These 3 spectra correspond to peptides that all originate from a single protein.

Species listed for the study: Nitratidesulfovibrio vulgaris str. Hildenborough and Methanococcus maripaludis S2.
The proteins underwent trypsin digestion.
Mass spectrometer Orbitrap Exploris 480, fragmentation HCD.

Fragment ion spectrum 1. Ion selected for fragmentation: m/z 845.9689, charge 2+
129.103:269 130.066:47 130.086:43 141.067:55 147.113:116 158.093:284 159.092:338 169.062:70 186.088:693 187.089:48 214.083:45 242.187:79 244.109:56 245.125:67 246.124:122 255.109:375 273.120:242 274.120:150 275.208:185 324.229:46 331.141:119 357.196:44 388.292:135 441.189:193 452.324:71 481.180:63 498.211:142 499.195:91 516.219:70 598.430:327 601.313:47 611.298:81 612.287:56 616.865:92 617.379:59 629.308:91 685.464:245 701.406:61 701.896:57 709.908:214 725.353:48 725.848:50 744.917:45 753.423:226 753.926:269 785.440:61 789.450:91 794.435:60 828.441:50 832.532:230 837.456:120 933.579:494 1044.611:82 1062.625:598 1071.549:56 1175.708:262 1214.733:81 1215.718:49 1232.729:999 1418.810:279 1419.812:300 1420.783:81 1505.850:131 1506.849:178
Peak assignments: 147.113 -> y1 +K | 275.208 -> y2 +K | 388.292 -> y3 +L | 598.430 -> y5 +PI | 685.464 -> y6 +S | 832.532 -> y7 +F | 933.579 -> y8 +T | 1062.625 -> y9 +E | 1175.708 -> y10 +L | 1232.729 -> y11 +G | 616.865 -> y11^2+ | 1418.810 -> y12 +W | 709.908 -> y12^2+ | 1505.850 -> y13 +S | 753.423 -> y13^2+ | 186.088 -> b2 +NA | 273.120 -> b3 +S | 516.219 -> b5 +WG | 629.308 -> b6 +L | 129.103 -> y1-H2O | 130.086 -> y1-NH3 | 1044.611 -> y9-H2O | 744.917 -> y13-NH3^2+ | 169.062 -> b2-NH3 | 255.109 -> b3-H2O | 441.189 -> b4-H2O | 498.211 -> b5-H2O | 499.195 -> b5-NH3 | 611.298 -> b6-H2O | 158.093 -> a2 | 245.125 -> a3 | 601.313 -> a6 | 837.456 -> precursor-NH3^2+ | 242.187 -> int(LK) | 244.109 -> int(WG) | 246.124 -> int(SW-CO) | 274.120 -> int(SW) | 324.229 -> int(PIL) | 331.141 -> int(SWG) | 357.196 -> int(WGL) | 452.324 -> int(PILK) | 159.092 -> imm W | 187.089 -> b2 iso1 | 753.926 -> y13^2+ iso1 | 1419.812 -> y12 iso1 | 1506.849 -> y13 iso1
Candidates, best first:
#1 NASWGLETFSPILKK 99%

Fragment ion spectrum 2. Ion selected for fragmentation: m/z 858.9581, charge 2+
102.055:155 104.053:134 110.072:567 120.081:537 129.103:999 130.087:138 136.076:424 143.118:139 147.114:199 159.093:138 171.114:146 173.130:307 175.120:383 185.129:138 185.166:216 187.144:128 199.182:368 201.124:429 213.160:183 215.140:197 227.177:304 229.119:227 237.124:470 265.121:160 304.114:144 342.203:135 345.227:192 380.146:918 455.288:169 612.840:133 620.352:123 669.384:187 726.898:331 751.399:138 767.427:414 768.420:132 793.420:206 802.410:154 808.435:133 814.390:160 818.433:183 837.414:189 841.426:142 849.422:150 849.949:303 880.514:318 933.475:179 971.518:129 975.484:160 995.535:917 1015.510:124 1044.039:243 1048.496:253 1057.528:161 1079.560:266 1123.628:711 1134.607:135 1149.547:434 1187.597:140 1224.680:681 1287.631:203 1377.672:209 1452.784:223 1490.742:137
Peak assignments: 175.120 -> y1 +R | 345.227 -> y3 +GI | 620.352 -> y5 +QF | 767.427 -> y6 +F | 880.514 -> y7 +I | 995.535 -> y8 +D | 1123.628 -> y9 +K | 1224.680 -> y10 +T | 612.840 -> y10^2+ | 669.384 -> y11^2+ +L | 1452.784 -> y12 +D | 726.898 -> y12^2+ | 808.435 -> y13^2+ +Y | 265.121 -> b2 +TY | 380.146 -> b3 +D | 837.414 -> b7 | 933.475 -> b8-NH3 | 1079.560 -> b9-H2O | 237.124 -> a2 | 849.949 -> precursor-H2O^2+ | 143.118 -> int(GI-CO) | 171.114 -> int(GI) | 187.144 -> int(LT-CO) | 201.124 -> int(DL-CO) | 215.140 -> int(LT) | 229.119 -> int(DL) | 120.081 -> imm F | 136.076 -> imm Y
Candidates, best first:
#1 TYDLTKDIFQFGIR 99%
Further peaks fit a co-eluting peptide: LILDLTDDGSLTDGLR (2+), giving 227.177 -> b2 | 455.288 -> b4 | 1048.496 -> y10 | 1149.547 -> y11 | 1490.742 -> y14

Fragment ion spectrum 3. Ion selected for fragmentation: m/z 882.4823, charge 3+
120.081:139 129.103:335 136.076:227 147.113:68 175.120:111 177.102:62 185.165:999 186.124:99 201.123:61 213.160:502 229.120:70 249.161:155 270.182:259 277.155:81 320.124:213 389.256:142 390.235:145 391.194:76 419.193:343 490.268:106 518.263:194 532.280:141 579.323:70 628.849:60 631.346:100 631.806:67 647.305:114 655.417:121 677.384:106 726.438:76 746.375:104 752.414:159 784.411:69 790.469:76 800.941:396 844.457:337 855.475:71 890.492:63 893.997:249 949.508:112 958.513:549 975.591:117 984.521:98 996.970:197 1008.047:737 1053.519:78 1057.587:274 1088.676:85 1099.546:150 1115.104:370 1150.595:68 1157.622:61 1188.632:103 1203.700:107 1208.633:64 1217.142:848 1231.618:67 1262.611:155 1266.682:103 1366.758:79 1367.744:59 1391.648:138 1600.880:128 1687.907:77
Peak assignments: 147.113 -> y1 +K | 390.235 -> y4 +TAA | 677.384 -> y7 +TSV | 790.469 -> y8 +I | 975.591 -> y10 +GK | 1088.676 -> y11 +I | 1203.700 -> y12 +D | 1366.758 -> y13 +Y | 752.414 -> y14^2+ +H | 1600.880 -> y15 +P | 800.941 -> y15^2+ | 1687.907 -> y16 +S | 844.457 -> y16^2+ | 893.997 -> y17^2+ +V | 1008.047 -> y19^2+ +VE | 1057.587 -> y20^2+ +V | 1115.104 -> y21^2+ +D | 1188.632 -> y22^2+ +F | 1217.142 -> y23^2+ +G | 1266.682 -> y24^2+ +V | 213.160 -> b2 +IV | 270.182 -> b3 +G | 532.280 -> b5 +FD | 631.346 -> b6 +V | 129.103 -> y1-H2O | 201.123 -> y2-NH3 | 949.508 -> y18-H2O^2+ | 1208.633 -> y23-NH3^2+ | 185.165 -> a2 | 229.120 -> int(VE) | 320.124 -> int(GFD) | 419.193 -> int(VGFD) | 120.081 -> imm F | 136.076 -> imm Y
Candidates, best first:
#1 IVGFDVVEVSPHYDIGKITSVTAAK 99%
Further peaks fit a co-eluting peptide: GKLDKLPFEEVEYDEEFYLKR (3+), giving 175.120 -> y1 | 186.124 -> b2 | 655.417 -> b6 | 855.475 -> y6 | 984.521 -> y7 | 1099.546 -> y8 | 1157.622 -> b10 | 1262.611 -> y9 | 1391.648 -> y10

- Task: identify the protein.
  Arginase (MMP1585, Q6LWW9, Methanococcus maripaludis).

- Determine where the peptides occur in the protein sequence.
  NASWGLETFSPILKK (47-61), TYDLTKDIFQFGIR (154-167), IVGFDVVEVSPHYDIGKITSVTAAK (247-271).

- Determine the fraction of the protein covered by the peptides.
  The coverage comes to 54 of 282 residues, or 19%.